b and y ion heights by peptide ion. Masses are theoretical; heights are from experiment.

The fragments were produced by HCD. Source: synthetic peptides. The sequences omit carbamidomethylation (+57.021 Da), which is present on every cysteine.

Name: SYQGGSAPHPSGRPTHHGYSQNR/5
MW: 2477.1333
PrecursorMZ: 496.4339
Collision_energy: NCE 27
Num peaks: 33
175.119 3 y1+
251.103 58 b2+
252.630 1 y4++
289.162 1 y2+
334.162 1 y5++
362.672 1 y6++
379.161 9 b3+
417.220 3 y3+
431.202 43 y7++
436.183 1 b4+
470.564 1 y12+++
499.575 2 y13+++
499.731 1 y8++
504.252 17 y4+
531.926 100 y14+++
550.255 1 y9++
577.612 26 y15+++
598.781 5 y10++
604.616 3 b18+++
609.963 69 y16+++
633.642 12 y17+++
662.653 14 y18+++
667.316 11 y5+
676.832 4 y11++
681.660 9 y19+++
700.667 17 y20+++
705.343 1 y12++
724.337 23 y6+
748.859 3 y13++
797.385 82 y14++
861.396 1 y7+
865.915 1 y15++
914.441 1 y16++

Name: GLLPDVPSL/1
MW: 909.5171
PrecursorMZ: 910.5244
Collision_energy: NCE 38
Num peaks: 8
132.102 1 y1+
171.113 15 b2+
219.134 22 y2+
284.197 10 b3+
316.187 100 y3+
415.255 8 y4+
595.345 2 b6+
627.335 2 y6+

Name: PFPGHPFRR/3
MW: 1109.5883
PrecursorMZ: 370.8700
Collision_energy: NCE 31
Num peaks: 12
175.119 37 y1+
245.128 9 b2+
288.174 12 y4++
356.704 10 y5++
385.214 11 y6++
399.203 1 b4+
433.741 100 y7++
478.288 1 y3+
507.275 18 y8++
536.262 1 b5+
575.341 25 y4+
769.422 3 y6+

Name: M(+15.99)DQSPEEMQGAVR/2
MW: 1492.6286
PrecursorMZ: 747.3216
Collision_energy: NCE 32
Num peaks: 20
175.119 9 y1+
263.070 20 b2+
274.187 4 y2+
345.224 3 y3+
391.128 21 b3+
402.246 12 y4+
478.160 13 b4+
508.745 12 y9++
530.305 10 y5+
552.261 2 y10++
661.345 16 y6+
704.256 1 b6+
790.388 14 y7+
833.298 1 b7+
919.430 7 y8+
964.339 1 b8+
1016.483 100 y9+
1103.515 40 y10+
1231.574 6 y11+
1346.600 4 y12+

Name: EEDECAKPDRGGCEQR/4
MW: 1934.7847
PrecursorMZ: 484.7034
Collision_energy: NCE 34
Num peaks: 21
175.119 3 y1+
259.092 1 b2+
303.178 10 y2+
358.830 3 y9+++
374.119 1 b3+
401.528 2 y10+++
431.701 12 y7++
478.551 23 y12+++
489.215 5 y8++
521.565 11 y13+++
537.741 100 y9++
559.907 34 y14+++
592.251 1 y4+
601.788 18 y10++
602.921 2 y15+++
637.307 26 y11++
706.294 3 y6+
717.322 17 y12++
752.793 1 b13++
781.844 1 y13++
839.357 1 y14++

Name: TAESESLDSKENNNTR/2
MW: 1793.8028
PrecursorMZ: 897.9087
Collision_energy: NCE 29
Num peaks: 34
173.092 37 b2+
175.119 10 y1+
276.167 7 y2+
302.135 22 b3+
389.167 13 b4+
390.210 7 y3+
481.736 5 y8++
504.252 10 y4+
518.209 10 b5+
539.250 5 y9++
595.792 7 y10++
605.241 9 b6+
618.295 33 y5+
639.308 27 y11++
703.829 13 y12++
718.325 3 b7+
747.338 100 y6+
747.345 100 y13++
811.866 52 y14++
833.352 11 b8+
847.385 16 y15++
875.433 25 y7+
920.384 2 b9+
962.465 79 y8+
1048.479 1 b10+
1077.492 75 y9+
1177.522 7 b11+
1190.576 31 y10+
1277.608 54 y11+
1291.565 3 b12+
1405.608 1 b13+
1406.651 14 y12+
1493.683 19 y13+
1622.725 6 y14+

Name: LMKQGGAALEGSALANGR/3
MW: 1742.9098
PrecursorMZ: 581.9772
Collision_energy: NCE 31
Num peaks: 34
175.119 4 y1+
232.140 6 y2+
245.132 5 b2+
265.656 4 y5++
343.686 3 b7++
344.690 1 y7++
346.183 20 y3+
379.205 7 b8++
417.220 72 y4+
435.747 3 b9++
500.268 3 b10++
501.285 4 b4+
528.779 2 b11++
530.305 65 y5+
558.307 3 b5+
572.295 2 b12++
593.812 1 y13++
601.342 39 y6+
615.328 2 b6+
686.365 10 b7+
688.374 29 y7+
745.395 100 y8+
750.400 10 y16++
757.403 39 b8+
785.406 1 b17++
815.920 2 y17++
870.487 12 b9+
874.438 47 y9+
987.522 5 y10+
999.529 3 b10+
1056.551 1 b11+
1058.559 2 y11+
1214.620 2 b13+
1243.639 1 y14+

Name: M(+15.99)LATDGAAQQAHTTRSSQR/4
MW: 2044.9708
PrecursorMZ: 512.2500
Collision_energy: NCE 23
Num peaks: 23
261.127 21 b2+
332.164 13 b3+
433.212 2 b4+
433.889 4 y11+++
457.568 7 y12+++
481.247 4 y13+++
486.752 6 y8++
500.254 23 y14+++
522.271 11 y9++
538.596 21 y15+++
548.238 1 b5+
572.279 62 y16+++
586.300 17 y10++
595.958 100 y17+++
605.260 1 b6+
633.652 8 y18+++
650.329 12 y11++
676.297 4 b7+
685.848 9 y12++
721.366 2 y13++
749.877 7 y14++
807.391 9 y15++
857.914 1 y16++

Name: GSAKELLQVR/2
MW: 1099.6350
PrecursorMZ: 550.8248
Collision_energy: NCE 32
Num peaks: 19
145.061 4 b2+
175.119 10 y1+
216.098 1 b3+
274.187 6 y2+
344.193 5 b4+
402.246 15 y3+
443.279 30 y7++
473.235 14 b5+
478.798 15 y8++
515.330 31 y4+
522.314 8 y9++
586.320 7 b6+
628.414 55 y5+
699.404 3 b7+
757.457 100 y6+
827.462 2 b8+
885.552 18 y7+
926.531 2 b9+
956.589 5 y8+

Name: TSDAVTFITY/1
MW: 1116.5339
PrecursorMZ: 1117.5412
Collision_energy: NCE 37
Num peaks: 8
182.081 11 y1+
189.087 18 b2+
283.129 21 y2+
304.114 100 b3+
375.151 82 b4+
474.219 20 b5+
575.267 11 b6+
722.336 4 b7+